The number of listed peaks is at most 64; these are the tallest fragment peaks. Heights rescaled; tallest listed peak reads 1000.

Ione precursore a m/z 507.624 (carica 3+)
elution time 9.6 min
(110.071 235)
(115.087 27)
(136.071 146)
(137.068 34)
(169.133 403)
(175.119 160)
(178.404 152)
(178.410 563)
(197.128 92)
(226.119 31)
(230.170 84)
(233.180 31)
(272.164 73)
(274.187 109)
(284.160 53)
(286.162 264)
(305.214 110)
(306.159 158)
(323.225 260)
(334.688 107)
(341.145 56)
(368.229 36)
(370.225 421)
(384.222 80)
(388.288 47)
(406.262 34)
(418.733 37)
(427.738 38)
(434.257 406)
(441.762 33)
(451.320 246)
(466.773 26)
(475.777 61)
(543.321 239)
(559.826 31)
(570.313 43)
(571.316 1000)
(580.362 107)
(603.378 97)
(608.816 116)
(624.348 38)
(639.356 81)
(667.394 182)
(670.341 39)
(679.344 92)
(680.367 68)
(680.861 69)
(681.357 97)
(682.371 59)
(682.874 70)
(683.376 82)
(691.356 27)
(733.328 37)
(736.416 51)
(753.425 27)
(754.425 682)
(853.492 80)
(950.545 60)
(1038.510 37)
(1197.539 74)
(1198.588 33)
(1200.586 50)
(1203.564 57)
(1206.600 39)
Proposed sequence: [TMTpro]-EHPVSSEK[TMTpro]
Chance of being right: 0.99
PTMs: a TMTpro tag on the N-terminus and a TMTpro tag on K8
Formula: C54[13C]14H111N13[15N]4O21
Share of listed intensity explained: 55%
Bonds covered: 7 of 7
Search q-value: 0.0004
From protein: G protein-regulated inducer of neurite outgrowth 1 (GPRIN1, Q7Z2K8)
Protein positions: 265-272
Species: Homo sapiens
Residues whose order the peaks leave open: none
Explained peaks:
imm(H)	110.071
internal PV-CO	169.133
internal PV	197.128
internal PVS	284.160
b2^2	286.162
whole tag	305.214
b3^2	334.688
b4^2	384.222
a1	406.262
b5-H2O^2	418.733
b5^2	427.738
b1	434.257
y1	451.320
y6-H2O^2	466.773
y6^2	475.777
a2	543.321
b2	571.316
y2	580.362
y3	667.394
y4-H2O	736.416
y4	754.425
y5	853.492
y6	950.545

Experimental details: The sample was obtained from Homo sapiens. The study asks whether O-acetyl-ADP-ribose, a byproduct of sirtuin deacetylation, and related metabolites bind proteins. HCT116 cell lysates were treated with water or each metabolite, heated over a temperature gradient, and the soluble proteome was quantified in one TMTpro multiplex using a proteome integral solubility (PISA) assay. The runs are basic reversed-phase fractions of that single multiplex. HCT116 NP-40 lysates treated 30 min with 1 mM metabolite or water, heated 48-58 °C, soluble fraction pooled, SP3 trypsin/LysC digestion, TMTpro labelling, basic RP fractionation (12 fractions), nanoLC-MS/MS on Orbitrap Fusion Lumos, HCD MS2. Experimental condition: strain: HCT116; material: cell lysate; extract: soluble fraction after 48-58 °C heat gradient; multiplexed treatments: water control, O-acetyl-ADP-ribose, ADP-ribose, nicotinamide, NAD, AMP (1 mM each). The protein sample was treated with trypsin for digestion. Instrument: Orbitrap Fusion Lumos; fragmentation: HCD.